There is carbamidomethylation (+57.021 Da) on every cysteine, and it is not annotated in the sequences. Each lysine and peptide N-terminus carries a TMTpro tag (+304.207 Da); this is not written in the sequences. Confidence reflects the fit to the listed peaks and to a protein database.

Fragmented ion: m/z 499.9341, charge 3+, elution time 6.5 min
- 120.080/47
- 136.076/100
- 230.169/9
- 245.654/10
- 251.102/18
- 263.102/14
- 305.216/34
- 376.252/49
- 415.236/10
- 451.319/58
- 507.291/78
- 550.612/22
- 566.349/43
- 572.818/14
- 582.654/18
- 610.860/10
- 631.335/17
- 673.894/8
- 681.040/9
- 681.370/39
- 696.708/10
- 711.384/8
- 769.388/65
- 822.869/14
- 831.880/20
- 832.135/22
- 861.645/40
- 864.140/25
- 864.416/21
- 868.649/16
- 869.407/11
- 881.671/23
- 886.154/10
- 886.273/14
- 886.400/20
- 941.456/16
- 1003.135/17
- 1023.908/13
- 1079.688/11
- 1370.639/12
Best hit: AMFDYDK, almost certain, 99%
Theoretical neutral mass: 1496.7830 Da
Share of listed intensity explained: 49%
Cleavages seen: 5 of 6
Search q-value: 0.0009
Species: Homo sapiens
Residues the ladder does not order: F3-D4
Assigned peaks:
  136.076 immonium Y
  507.291 b2+
  769.388 b4+
  451.319 y1+
  376.252 b1+
  120.080 immonium F
  566.349 y2+
  305.216 intact tag
  263.102 int. FD

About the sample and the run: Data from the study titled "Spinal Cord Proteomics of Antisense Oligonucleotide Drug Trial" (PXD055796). The biological source of the sample is Homo sapiens. Experimental condition: run type: fraction series; material: spinal cord tissue; extract: high-pH reversed-phase peptide fraction; fraction: 87. The protein sample was treated with trypsin for digestion. Data were collected with HCD fragmentation on Orbitrap Astral.